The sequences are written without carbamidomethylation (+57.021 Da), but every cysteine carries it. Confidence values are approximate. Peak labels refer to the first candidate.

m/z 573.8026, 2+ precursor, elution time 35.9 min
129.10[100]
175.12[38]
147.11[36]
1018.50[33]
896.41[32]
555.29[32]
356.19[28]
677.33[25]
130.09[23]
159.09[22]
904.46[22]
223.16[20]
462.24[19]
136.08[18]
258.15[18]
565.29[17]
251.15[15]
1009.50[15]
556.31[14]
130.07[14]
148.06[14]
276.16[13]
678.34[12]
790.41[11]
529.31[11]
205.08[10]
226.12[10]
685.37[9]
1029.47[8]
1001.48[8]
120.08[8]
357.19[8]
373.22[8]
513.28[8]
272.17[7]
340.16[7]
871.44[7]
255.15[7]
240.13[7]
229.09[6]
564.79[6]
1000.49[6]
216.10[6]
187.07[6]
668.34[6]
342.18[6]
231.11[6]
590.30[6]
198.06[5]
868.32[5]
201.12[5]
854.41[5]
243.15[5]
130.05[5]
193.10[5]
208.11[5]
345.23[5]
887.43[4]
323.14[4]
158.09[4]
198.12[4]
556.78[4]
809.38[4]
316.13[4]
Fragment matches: {"y1-H2O+": 129.10, "y1-NH3+": 130.09, "y1+": 147.11, "Imm-W": 159.09, "b2-NH3+": 226.12, "b2+": 243.15, "y2-H2O+": 258.15, "y2+": 276.16, "b3-NH3+": 340.16, "internal NNL": 342.18, "b3+": 357.19, "y3+": 462.24, "p-NH3++": 565.29, "y4+": 590.30, "b6-NH3+": 668.34, "y5+": 677.33, "b6+": 685.37, "y6+": 790.41, "b7-NH3+": 854.41, "b7+": 871.44, "y7-NH3+": 887.43, "y7+": 904.46, "b8+": 1000.49, "y8-NH3+": 1001.48, "y8+": 1018.50}
Best hit: KNNLSQWEK (probable)
Precursor mass error: +6.7 ppm
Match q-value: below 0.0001
Stretches of unproven order: none

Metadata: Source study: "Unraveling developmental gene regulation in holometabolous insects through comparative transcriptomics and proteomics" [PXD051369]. Taxon: Bombyx mori. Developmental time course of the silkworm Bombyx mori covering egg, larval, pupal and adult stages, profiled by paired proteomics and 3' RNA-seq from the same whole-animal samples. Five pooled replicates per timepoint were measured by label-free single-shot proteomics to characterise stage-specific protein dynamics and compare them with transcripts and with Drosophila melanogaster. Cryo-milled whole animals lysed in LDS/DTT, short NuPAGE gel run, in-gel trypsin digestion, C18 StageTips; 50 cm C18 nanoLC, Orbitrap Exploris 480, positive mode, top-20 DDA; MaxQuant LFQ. Conditions of this sample: material: whole animal; time: pupa, day 3 post-pupation; stage: pupa. Digestion enzyme: trypsin. Fragmentation was carried out by HCD, with Orbitrap Exploris 480 as the instrument.